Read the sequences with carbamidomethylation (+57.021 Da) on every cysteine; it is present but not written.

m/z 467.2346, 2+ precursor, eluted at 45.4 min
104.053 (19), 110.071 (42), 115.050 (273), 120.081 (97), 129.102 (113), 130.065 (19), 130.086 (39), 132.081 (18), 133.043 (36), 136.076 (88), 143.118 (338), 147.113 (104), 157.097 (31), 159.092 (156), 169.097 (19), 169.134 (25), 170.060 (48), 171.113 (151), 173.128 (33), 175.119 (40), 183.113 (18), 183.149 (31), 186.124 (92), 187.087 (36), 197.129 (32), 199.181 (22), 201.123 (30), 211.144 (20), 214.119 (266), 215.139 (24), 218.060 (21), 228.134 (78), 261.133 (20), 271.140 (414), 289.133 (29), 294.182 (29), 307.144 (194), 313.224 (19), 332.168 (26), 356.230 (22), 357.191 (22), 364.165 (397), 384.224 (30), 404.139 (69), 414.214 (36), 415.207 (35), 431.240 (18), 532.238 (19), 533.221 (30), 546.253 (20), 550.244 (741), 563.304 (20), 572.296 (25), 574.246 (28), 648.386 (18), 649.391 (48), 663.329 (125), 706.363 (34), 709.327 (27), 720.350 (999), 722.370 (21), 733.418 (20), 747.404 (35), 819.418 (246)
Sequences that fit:
#1 [+43.0058]-AVGIWGCK (highly likely)
Modifications: carbamylation on the N-terminus; Chemical formula: C41H64N12O11S; Calculated mass: 932.4538 Da; Mass error: +0.9 ppm; Explained intensity: 81%; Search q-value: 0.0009; Stretches of unproven order: none
Interpreted peaks:
mz,ion
147.11,y1
307.14,y2
364.17,y3
550.24,y4
663.33,y5
332.17,y5^2
720.35,y6
819.42,y7
115.05,b1
214.12,b2
271.14,b3
384.22,b4
129.10,y1-H2O
130.09,y1-NH3
289.13,y2-H2O
532.24,y4-H2O
533.22,y4-NH3
186.12,a2
356.23,a4
143.12,GI-CO internal
157.10,VG internal
171.11,GI internal
218.06,GC internal
357.19,GIW internal
404.14,WGC internal
414.21,GIWG internal
133.04,Imm-C(cam)
159.09,Imm-W

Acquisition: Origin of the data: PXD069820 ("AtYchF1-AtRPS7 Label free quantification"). Biological source: Arabidopsis thaliana. Sample details: material: whole seedlings; time: 11 days old. Peptides were produced with trypsin as the protease. Which instrument and fragmentation? Orbitrap Fusion Lumos and HCD.